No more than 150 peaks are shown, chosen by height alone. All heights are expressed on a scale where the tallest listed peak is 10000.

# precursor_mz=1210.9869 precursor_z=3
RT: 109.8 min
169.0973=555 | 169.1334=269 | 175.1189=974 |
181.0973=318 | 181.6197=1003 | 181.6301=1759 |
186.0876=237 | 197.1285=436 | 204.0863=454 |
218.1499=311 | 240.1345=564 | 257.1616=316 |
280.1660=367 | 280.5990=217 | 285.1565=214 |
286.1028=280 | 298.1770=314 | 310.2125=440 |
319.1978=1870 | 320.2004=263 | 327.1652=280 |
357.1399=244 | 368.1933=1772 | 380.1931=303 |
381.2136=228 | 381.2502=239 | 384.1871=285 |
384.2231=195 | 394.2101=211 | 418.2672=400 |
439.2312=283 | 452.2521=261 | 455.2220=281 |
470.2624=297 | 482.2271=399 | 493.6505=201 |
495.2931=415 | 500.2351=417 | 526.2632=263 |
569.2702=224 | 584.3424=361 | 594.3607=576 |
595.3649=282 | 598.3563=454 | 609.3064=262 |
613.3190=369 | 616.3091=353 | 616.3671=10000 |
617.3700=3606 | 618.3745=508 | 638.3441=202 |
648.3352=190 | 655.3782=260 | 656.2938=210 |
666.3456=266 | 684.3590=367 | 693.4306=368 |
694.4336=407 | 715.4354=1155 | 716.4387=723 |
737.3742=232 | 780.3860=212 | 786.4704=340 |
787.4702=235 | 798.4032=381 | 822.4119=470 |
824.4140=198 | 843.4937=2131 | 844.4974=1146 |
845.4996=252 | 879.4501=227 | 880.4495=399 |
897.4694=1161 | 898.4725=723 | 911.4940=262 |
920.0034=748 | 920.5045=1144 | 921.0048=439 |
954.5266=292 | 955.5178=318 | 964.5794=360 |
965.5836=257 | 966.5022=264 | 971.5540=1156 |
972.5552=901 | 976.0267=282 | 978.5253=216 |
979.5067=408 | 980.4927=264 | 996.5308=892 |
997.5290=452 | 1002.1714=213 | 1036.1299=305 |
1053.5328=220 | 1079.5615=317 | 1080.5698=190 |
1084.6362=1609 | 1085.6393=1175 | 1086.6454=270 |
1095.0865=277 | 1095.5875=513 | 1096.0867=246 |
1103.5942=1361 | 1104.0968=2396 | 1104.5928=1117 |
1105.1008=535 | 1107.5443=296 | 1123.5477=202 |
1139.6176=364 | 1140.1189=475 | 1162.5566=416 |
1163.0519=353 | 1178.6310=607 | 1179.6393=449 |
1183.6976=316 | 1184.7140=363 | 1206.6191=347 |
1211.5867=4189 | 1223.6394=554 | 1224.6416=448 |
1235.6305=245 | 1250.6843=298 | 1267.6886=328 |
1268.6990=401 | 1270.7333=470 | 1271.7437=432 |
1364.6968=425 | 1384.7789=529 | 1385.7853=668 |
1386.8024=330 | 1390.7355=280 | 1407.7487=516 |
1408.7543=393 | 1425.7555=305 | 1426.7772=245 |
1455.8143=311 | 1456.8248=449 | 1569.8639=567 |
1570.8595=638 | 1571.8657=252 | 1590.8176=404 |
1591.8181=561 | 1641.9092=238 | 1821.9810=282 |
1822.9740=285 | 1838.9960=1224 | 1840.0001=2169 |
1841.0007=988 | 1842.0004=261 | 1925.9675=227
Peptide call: DSTPVIANVVSLASAPAAQPTANANSVLQGAVPTVTAK [0.99]
Stretches of unproven order: D1-V5, S11-A13, S14-A15, P16-Q19, P20-A22, P33-T34, A37-K38
What each peak is: 169.10 [internal-AP], 169.13 [internal-PV-CO], 186.09 [internal-AN], 197.13 [internal-PV], 218.15 [y2], 240.13 [internal-APA], 280.17 [internal-TPV-H2O], 285.16 [internal-ANV], 286.10 [b3-H2O], 298.18 [internal-TPV], 310.21 [internal-PVI], 319.20 [y3], 320.20 [y3 iso1], 327.17 [internal-QPT], 368.19 [internal-PAAQ], 381.25 [internal-PVIA], 384.19 [internal-PTAN], 384.22 [internal-ANVV], 418.27 [y4], 455.22 [internal-PTANA], 470.26 [internal-PTVTA], 482.23 [b5-H2O], 495.29 [internal-PVIAN], 500.24 [b5], 569.27 [internal-PTANAN], 594.36 [internal-PVIANV], 595.36 [internal-PVIANV iso1], 598.36 [y6-H2O], 613.32 [b6], 616.37 [y6], 617.37 [y6 iso1], 618.37 [y6 iso2], 666.35 [b7-H2O], 684.36 [b7], 715.44 [y7], 716.44 [y7 iso1], 780.39 [b8-H2O], 786.47 [y8], 787.47 [y8 iso1], 798.40 [b8], 843.49 [y9], 844.50 [y9 iso1], 845.50 [y9 iso2], 879.45 [b9-H2O], 880.45 [b9-NH3], 897.47 [b9], 898.47 [b9 iso1], 911.49 [y19-NH3 2+], 920.00 [y19 2+], 920.50 [y19 2+ iso1], 921.00 [y19 2+ iso2], 954.53 [y10-NH3], 971.55 [y10], 972.56 [y10 iso1], 978.53 [b10-H2O], 979.51 [b10-NH3], 996.53 [b10], 997.53 [b10 iso1], 1084.64 [y11], 1085.64 [y11 iso1], 1086.65 [y11 iso2], 1095.09 [y23-NH3 2+], 1095.59 [y23-NH3 2+ iso1], 1096.09 [y23-NH3 2+ iso2], 1103.59 [y23 2+], 1104.10 [y23 2+ iso1], 1104.59 [y23 2+ iso2], 1105.10 [y23 2+ iso3], 1178.63 [b12-H2O], 1179.64 [b12-H2O iso1], 1183.70 [y12], 1267.69 [b13], 1268.70 [b13 iso1], 1270.73 [y13], 1271.74 [y13 iso1], 1384.78 [y14], 1385.79 [y14 iso1], 1407.75 [b15-H2O], 1408.75 [b15-H2O iso1], 1425.76 [b15], 1455.81 [y15], 1456.82 [y15 iso1], 1569.86 [y16], 1570.86 [y16 iso1], 1571.87 [y16 iso2], 1821.98 [y19-NH3], 1822.97 [y19-NH3 iso1], 1839.00 [y19], 1840.00 [y19 iso1], 1841.00 [y19 iso2], 1842.00 [y19 iso3]

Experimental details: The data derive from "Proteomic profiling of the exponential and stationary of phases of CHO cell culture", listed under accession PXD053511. The origin of the sample is Cricetulus griseus. Sample conditions: strain: CHO-K1GS (non-antibody producing); material: cell pellet; medium: CD FortiCHO with 4 mM L-glutamine; treatment: cycloheximide before harvest; dose: 100 µg/ml for 5 min; time: 96 h (exponential phase). The protease here was trypsin. Instrument and fragmentation method: Orbitrap Eclipse, HCD.